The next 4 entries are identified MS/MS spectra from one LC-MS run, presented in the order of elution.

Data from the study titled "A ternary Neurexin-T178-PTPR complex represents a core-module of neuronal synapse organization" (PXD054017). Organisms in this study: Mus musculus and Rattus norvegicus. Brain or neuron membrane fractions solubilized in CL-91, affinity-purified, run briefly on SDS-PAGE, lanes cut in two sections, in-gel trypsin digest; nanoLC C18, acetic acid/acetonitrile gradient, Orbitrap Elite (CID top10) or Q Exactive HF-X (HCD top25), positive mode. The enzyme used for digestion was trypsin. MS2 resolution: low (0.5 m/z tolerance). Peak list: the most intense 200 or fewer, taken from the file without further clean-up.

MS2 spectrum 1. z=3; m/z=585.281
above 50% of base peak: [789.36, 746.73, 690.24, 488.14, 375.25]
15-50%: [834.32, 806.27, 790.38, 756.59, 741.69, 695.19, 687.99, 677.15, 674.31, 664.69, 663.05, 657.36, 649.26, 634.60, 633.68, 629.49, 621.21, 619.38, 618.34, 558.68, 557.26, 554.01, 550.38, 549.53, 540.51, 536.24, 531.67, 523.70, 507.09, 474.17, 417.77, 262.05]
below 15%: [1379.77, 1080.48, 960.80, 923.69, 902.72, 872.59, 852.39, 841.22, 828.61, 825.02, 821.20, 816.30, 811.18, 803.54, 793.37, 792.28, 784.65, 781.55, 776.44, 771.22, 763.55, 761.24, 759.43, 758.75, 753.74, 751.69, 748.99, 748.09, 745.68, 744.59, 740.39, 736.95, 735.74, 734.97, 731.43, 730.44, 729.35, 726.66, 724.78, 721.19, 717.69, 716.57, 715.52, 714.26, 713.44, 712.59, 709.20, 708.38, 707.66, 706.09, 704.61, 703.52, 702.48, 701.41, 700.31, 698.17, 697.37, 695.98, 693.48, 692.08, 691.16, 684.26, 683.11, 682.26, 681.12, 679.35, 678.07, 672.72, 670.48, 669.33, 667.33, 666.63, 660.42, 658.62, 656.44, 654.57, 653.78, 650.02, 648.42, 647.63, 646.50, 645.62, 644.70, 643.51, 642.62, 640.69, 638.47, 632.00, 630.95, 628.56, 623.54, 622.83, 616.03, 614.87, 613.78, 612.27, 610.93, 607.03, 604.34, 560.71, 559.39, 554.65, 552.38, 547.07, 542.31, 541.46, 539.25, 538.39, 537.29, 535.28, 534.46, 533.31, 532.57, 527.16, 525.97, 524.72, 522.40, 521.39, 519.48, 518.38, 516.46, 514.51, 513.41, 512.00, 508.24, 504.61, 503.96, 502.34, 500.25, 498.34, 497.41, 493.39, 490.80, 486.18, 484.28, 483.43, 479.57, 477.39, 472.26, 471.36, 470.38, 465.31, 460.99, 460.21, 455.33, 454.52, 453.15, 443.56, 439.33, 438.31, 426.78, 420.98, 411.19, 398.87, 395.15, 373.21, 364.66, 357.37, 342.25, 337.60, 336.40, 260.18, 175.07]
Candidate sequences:
#1 NC[+57.0215]AQFSGSLDWLISR (0.99)
Peak annotations: 175.07 y1, 262.05 y2, 375.25 y3, 395.15 y6^2, 426.78 b8^2, 474.17 b4 or b9-18^2, 488.14 y4, 523.70 y9^2, 621.21 b5, 633.68 b11^2, 657.36 y5-17, 674.31 y5, 690.24 b12^2 or b6-18, 740.39 y13^2, 746.73 b13^2, 789.36 y6, 1080.48 b10

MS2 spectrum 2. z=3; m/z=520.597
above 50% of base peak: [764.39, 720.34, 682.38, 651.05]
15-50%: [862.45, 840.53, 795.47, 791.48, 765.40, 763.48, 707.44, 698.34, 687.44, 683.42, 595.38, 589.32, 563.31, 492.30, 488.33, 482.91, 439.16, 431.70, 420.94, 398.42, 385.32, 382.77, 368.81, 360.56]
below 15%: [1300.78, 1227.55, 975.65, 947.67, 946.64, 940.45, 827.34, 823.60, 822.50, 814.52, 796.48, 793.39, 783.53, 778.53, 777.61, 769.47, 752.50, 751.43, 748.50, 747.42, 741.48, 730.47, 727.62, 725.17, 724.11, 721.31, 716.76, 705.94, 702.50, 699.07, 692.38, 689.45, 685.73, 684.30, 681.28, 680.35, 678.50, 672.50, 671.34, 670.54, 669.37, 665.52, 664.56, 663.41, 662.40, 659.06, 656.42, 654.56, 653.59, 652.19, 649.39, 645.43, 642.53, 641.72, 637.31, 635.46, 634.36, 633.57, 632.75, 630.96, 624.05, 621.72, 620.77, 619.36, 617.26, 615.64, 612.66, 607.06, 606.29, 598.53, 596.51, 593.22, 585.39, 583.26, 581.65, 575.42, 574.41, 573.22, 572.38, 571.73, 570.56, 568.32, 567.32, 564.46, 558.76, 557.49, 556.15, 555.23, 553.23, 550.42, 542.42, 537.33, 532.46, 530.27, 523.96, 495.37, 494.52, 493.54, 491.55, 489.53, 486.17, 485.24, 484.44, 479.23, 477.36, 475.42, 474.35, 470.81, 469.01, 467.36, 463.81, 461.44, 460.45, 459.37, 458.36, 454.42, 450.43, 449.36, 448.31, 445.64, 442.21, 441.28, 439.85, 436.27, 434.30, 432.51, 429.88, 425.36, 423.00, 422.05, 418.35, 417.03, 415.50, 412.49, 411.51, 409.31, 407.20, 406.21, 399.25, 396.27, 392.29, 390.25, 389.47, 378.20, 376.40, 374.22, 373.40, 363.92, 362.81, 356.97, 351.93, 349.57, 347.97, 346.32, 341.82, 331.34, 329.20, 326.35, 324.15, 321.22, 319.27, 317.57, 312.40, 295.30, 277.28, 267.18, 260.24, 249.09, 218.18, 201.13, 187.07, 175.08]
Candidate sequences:
#1 GEGGNGLLAAMEEAIK (0.99)
Peak annotations: 187.07 b2, 260.24 y2, 385.32 b9^2, 396.27 y7^2, 420.94 b10^2, 431.70 y8^2, 488.33 y9^2, 567.32 b7-18, 585.39 b7, 589.32 y5, 651.05 b14^2, 678.50 y14-18^2, 680.35 b8-18, 687.44 y14^2, 698.34 b8, 707.44 b15^2, 720.34 y6, 721.31 y6 iso1, 769.47 b9, 791.48 y7, 840.53 b10, 862.45 y8

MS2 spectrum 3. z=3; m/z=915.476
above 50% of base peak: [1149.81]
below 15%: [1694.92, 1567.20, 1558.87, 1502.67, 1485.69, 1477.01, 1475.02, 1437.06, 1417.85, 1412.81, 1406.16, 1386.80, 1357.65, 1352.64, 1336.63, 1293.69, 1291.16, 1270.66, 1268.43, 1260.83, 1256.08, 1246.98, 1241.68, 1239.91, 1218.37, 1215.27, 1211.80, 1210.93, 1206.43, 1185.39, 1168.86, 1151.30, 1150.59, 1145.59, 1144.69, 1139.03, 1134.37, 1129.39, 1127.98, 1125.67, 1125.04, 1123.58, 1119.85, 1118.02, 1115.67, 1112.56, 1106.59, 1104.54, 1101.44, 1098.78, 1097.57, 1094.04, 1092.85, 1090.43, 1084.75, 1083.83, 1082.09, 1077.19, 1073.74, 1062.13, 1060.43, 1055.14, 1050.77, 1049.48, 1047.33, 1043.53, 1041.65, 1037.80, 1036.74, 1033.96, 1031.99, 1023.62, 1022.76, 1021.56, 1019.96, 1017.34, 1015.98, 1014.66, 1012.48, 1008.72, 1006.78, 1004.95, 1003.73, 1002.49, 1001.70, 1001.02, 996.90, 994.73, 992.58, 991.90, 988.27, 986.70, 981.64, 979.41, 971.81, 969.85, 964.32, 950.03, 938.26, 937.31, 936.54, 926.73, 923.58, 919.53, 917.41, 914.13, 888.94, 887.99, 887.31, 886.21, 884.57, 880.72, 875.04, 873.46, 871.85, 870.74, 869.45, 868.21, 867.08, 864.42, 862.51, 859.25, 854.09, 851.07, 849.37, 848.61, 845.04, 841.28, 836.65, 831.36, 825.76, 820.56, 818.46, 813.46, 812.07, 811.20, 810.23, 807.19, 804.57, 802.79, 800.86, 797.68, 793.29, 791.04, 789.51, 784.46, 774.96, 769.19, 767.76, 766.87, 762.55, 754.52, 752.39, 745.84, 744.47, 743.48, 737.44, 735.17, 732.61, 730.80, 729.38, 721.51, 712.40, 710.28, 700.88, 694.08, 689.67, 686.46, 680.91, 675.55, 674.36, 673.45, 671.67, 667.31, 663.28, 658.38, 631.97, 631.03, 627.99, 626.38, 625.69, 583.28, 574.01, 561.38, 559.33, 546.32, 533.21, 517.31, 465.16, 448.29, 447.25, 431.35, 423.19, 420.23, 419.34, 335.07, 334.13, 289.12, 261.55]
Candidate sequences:
#1 SFVIPEAEAEWVGLTLEEALEKQR (0.90)
Peak annotations: 334.13 b3, 447.25 b4, 448.29 b4 iso1, 766.87 y20^3, 804.57 y21^3, 1101.44 y19^2, 1149.81 y20^2, 1206.43 y21^2, 1256.08 y22^2

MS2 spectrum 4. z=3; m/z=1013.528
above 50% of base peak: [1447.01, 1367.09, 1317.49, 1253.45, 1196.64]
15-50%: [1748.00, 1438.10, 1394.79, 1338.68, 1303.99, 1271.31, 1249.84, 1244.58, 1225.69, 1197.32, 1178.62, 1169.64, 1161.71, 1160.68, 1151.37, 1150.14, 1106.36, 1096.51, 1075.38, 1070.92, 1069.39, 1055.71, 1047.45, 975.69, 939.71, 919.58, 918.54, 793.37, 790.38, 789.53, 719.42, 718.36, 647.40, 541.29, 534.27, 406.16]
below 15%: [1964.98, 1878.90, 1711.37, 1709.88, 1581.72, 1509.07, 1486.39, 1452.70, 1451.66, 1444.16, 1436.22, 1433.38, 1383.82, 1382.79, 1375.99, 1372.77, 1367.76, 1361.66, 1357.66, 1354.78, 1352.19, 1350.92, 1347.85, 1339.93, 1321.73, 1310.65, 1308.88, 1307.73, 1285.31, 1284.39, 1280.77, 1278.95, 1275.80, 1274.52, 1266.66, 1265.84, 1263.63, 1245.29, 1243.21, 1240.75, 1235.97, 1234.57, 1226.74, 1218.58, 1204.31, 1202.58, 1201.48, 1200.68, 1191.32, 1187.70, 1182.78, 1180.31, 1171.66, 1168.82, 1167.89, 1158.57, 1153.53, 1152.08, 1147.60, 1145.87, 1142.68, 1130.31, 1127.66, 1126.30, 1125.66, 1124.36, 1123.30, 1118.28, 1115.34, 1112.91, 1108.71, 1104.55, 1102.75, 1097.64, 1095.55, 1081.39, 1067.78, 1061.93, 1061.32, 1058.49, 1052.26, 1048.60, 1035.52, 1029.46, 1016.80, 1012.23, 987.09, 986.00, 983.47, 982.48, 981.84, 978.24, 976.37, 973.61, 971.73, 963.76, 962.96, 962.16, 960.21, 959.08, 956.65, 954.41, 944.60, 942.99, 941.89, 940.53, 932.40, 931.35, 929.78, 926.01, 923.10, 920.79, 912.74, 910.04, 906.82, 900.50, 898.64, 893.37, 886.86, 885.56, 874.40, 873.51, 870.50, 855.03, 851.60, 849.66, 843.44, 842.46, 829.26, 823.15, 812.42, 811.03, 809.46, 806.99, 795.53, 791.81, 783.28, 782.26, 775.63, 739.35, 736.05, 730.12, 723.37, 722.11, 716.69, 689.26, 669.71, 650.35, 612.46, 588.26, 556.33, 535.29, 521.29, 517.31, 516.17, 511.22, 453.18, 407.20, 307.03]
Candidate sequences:
#1 KDLALPVGNELEEDLEILEEAALQVC[+57.0215]K (0.99)
Peak annotations: 307.03 y2, 406.16 y3, 407.20 y3 iso1, 534.27 y4, 535.29 y4 iso1, 541.29 b5, 647.40 y5, 718.36 y6, 789.53 y7, 790.38 y7 iso1, 900.50 y8-18, 918.54 y8, 919.58 y8 iso1, 1047.45 y9, 1048.60 y9 iso1, 1061.32 b19^2, 1123.30 y19^2, 1125.66 b20^2, 1142.68 y10-18 or y20-18^2, 1160.68 y10, 1161.71 y10 iso1, 1196.64 b22^2, 1249.84 y22^2, 1253.45 b23^2, 1317.49 b24^2, 1367.09 b25^2, 1447.01 b26^2, 1878.90 b17